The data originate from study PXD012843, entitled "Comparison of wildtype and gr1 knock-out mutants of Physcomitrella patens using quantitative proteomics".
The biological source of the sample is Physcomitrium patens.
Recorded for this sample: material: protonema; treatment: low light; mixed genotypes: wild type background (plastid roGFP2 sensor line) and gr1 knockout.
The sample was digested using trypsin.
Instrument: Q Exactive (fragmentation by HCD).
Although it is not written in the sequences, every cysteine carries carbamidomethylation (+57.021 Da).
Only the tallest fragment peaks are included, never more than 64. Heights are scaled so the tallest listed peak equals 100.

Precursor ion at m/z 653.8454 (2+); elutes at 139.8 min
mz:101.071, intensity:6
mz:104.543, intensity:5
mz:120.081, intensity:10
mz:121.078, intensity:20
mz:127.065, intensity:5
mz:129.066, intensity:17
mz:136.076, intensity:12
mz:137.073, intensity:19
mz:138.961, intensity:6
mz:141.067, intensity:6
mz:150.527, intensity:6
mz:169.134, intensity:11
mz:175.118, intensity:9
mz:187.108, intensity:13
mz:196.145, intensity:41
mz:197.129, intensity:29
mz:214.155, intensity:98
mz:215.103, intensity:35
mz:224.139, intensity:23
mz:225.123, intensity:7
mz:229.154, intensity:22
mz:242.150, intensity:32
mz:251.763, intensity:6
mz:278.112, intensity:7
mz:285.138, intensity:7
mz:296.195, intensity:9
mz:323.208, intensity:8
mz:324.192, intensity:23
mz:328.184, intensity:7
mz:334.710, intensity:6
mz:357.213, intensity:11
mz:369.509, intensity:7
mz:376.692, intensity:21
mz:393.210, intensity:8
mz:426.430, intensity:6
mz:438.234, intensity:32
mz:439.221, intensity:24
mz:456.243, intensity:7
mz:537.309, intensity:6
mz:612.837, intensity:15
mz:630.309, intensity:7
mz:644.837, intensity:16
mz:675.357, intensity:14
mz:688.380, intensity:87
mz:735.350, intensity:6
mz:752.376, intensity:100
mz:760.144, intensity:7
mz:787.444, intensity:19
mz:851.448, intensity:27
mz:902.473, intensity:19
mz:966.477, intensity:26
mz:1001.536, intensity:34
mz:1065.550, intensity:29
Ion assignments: y1 +R at 175.118; y6 at 752.376; y6^2 at 376.692; y7 +V at 851.448; y8 +D at 966.477; y9 +V at 1065.550; b2 +QI at 242.150; b4 +VD at 456.243; y6-CH4SO at 688.380; y6-NH3 at 735.350; y7-CH4SO at 787.444; y8-CH4SO at 902.473; y9-CH4SO at 1001.536; b2-H2O at 224.139; b2-NH3 at 225.123; b3-H2O at 323.208; b3-NH3 at 324.192; b4-H2O at 438.234; b4-NH3 at 439.221; b5-H2O at 537.309; a1 at 101.071; a2 at 214.155; precursor-H2O^2 at 644.837; int. VP-CO at 169.134; int. VD-CO at 187.108; int. VP at 197.129; int. VD at 215.103; imm F at 120.081
Candidate: QIVDVPSFM[+15.9949]VR
Conf.: 99%
Alternative assignments: none close
PTMs: oxidation on M9 | Calculated monoisotopic mass: 1305.6751 Da | Mass error: +0.9 ppm | Explained intensity: 73% | Cleavages seen: 5 of 10 | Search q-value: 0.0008 | Precursor neutral mass: 1305.676 Da